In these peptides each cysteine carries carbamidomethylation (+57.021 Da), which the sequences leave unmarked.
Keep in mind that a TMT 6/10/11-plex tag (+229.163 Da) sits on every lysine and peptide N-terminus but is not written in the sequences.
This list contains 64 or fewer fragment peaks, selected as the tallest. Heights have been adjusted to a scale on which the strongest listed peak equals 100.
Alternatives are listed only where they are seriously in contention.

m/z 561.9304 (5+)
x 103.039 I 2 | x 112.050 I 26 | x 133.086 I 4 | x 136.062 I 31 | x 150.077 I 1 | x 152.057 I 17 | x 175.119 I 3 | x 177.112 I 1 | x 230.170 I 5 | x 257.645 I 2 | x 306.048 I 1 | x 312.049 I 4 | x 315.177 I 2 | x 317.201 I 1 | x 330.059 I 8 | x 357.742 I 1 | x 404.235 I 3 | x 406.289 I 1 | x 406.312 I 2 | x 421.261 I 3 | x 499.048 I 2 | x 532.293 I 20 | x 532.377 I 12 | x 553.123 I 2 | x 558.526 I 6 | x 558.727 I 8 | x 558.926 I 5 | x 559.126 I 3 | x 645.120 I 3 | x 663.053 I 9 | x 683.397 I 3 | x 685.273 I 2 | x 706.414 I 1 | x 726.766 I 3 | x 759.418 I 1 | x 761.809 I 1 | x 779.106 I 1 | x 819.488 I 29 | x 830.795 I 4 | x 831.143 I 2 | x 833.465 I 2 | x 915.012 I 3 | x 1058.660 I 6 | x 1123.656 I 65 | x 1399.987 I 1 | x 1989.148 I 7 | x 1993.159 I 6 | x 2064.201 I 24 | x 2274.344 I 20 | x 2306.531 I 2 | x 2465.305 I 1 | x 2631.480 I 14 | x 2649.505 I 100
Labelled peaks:
- 175.119: y1+
- 532.377: y2+
- 819.488: y5+
- 1993.159: y11+
- 2064.201: y12+
- 2274.344: y14+
- 317.201: b1+
- 404.235: b2+
- 532.293: b3+
- 663.053: b12+++
- 558.526: precursor-NH3^5
- 230.170: intact tag
- 558.727: precursor-NH3^5 iso1
- 558.926: precursor-NH3^5 iso2
- 559.126: precursor-NH3^5 iso3
Candidates, best first:
#1 SSQPLASKQEKDGTEKR 0.99
Modifications: only the fixed ones; Formula: C109[13C]16H213N29[15N]4O38; Calculated mass: 2804.6167 Da; Mass error: -0.4 ppm; Organism: Homo sapiens

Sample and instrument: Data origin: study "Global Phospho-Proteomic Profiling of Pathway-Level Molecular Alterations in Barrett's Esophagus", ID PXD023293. Taxon: Homo sapiens. Conditions of this sample: material: esophageal biopsy; multiplexed: Barrett's esophagus, paired adjacent normal and non-Barrett's control biopsies. The peptides result from digestion with trypsin. Instrument used: Q Exactive HF-X. These are deconvoluted peaks, so an ion of higher charge, the precursor included, can appear at its 1+ m/z.